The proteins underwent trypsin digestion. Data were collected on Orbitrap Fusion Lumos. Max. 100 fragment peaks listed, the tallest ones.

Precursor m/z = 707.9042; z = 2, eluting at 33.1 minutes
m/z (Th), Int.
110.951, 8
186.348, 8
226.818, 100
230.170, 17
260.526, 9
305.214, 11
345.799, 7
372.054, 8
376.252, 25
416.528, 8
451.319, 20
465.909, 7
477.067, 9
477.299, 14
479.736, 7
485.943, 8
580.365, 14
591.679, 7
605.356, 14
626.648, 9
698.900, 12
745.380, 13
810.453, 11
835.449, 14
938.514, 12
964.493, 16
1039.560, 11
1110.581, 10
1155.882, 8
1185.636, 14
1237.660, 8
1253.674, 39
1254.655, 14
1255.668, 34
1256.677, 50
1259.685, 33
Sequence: [TMTpro]-ATQTEEK[TMTpro]
Match probability: 99%
Theoretical neutral mass: 1413.7961 Da
Precursor mass error: -1.6 ppm
Backbone bonds with an ion: 5 of 6
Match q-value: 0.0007
Measured neutral mass: 1413.794 Da
Assignments: tag ion = 305.214 | b(1)+ = 376.252 | y(1)+ = 451.319 | b(2)+ = 477.299 | y(2)+ = 580.365 | b(3)+ = 605.356 | precursor-H2O++ = 698.900 | y(4)+ = 810.453 | b(5)+ = 835.449 | y(5)+ = 938.514 | b(6)+ = 964.493 | y(6)+ = 1039.560